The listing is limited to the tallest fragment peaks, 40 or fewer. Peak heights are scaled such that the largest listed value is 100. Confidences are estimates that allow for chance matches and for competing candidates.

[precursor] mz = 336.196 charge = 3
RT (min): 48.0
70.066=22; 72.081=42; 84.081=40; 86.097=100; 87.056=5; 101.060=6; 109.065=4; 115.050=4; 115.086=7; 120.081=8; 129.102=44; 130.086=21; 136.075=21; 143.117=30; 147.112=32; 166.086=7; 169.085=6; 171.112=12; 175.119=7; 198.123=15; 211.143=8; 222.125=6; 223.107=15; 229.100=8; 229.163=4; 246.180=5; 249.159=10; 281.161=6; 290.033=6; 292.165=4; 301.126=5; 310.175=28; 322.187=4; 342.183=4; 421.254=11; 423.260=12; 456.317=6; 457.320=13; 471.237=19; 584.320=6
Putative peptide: GGKPMIIYK [high]
PTMs: none
Formula: C47H79N11O11S
Calculated mass: 1005.5681 Da
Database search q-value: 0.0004
From protein: Gelsolin (Gsn, P13020)
Residues: 538-546
Termini: one end was not made by the enzyme
Order not shown by the fragments: K3-M5
Ion assignments:
70.066=22 (P immonium); 72.081=42 (n/a); 84.081=40 (K-NH3 immonium); 86.097=100 (L/I immonium); 87.056=5 (a2); 101.060=6 (n/a); 109.065=4 (n/a); 115.050=4 (b2); 115.086=7 (n/a); 120.081=8 (n/a); 129.102=44 (y1-H2O); 130.086=21 (y1-NH3); 136.075=21 (Y immonium); 143.117=30 (n/a); 147.112=32 (y1); 166.086=7 (n/a); 169.085=6 (n/a); 171.112=12 (n/a); 175.119=7 (n/a); 198.123=15 (n/a); 211.143=8 (n/a); 222.125=6 (n/a); 223.107=15 (n/a); 229.100=8 (PM internal); 229.163=4 (n/a); 246.180=5 (n/a); 249.159=10 (n/a); 281.161=6 (n/a); 290.033=6 (n/a); 292.165=4 (y2-H2O); 301.126=5 (n/a); 310.175=28 (y2); 322.187=4 (b4-H2O); 342.183=4 (PMI internal); 421.254=11 (n/a); 423.260=12 (y3); 456.317=6 (n/a); 457.320=13 (n/a); 471.237=19 (b5); 584.320=6 (b6)

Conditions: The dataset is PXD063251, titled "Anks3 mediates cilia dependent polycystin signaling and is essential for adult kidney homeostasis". The analysed material came from Mus musculus. The protease used was trypsin. Which instrument? Q Exactive Plus.